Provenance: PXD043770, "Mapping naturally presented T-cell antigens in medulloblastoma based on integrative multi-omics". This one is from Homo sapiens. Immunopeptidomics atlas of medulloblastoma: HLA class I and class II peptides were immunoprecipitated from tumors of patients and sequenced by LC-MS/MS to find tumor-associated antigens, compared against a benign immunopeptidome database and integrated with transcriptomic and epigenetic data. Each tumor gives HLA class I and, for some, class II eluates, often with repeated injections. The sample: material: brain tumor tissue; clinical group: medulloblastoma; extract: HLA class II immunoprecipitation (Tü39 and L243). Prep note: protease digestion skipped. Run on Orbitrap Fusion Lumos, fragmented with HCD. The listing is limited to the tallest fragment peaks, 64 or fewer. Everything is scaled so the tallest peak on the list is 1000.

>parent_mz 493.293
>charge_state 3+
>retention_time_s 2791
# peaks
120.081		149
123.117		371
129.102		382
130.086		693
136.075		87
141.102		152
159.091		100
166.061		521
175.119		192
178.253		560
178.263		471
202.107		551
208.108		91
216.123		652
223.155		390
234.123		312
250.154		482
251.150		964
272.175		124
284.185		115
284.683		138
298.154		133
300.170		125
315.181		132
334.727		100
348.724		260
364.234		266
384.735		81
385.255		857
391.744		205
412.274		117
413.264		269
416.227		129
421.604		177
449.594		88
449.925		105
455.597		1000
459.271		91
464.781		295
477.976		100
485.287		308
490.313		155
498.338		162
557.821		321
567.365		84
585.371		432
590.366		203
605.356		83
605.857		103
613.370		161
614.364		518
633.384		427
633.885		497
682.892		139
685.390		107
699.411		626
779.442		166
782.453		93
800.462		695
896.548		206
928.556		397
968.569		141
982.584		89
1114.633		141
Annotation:
- 159.09: imm. W
- 175.12: y1+
- 223.16: a2+
- 251.15: b2+
- 284.19: y5-H2O++
- 364.23: b3+
- 385.26: y3+
- 416.23: internal-WKT
- 455.60: y11+++
- 464.78: y8++
- 498.34: y4+
- 557.82: y9++
- 567.37: y5-H2O+
- 585.37: y5+
- 605.36: y10-H2O++
- 605.86: y10-H2O++ isotope
- 614.36: y10++
- 682.89: y11++
- 699.41: y6+
- 782.45: y7-H2O+
- 800.46: y7+
- 928.56: y8+
- 1114.63: y9+
Candidate sequences: {"LHIWKTNSLPLR": "70%", "IHIWKTNSLPLR": "25%"}
I/L variants: identical fragment masses.